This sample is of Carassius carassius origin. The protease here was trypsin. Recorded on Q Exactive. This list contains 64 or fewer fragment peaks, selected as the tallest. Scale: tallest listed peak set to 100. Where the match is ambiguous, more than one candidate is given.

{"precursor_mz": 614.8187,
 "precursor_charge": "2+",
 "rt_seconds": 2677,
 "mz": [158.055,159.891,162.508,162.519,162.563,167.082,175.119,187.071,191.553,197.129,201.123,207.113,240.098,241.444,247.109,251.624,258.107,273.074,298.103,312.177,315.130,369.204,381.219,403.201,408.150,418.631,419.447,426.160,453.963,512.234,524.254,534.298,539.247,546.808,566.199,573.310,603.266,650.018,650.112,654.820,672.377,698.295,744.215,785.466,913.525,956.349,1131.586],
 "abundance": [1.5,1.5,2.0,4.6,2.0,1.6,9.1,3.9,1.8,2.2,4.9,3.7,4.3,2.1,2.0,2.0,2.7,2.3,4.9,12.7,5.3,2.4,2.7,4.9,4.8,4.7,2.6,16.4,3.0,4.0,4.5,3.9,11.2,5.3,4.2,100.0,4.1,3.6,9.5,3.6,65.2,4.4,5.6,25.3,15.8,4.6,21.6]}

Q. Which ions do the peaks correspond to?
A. 175.119 y1 +R | 403.201 y3 +NN | 573.310 y5 +GL | 672.377 y6 +V | 785.466 y7 +L | 913.525 y8 +Q | 187.071 b2 +EG | 298.103 b3-H2O | 426.160 b4-H2O | 539.247 b5-H2O | 240.098 EQ-H2O internal | 258.107 EQ internal | 315.130 GEQ internal

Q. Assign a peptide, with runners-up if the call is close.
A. EGEQLVGLNNR [99%]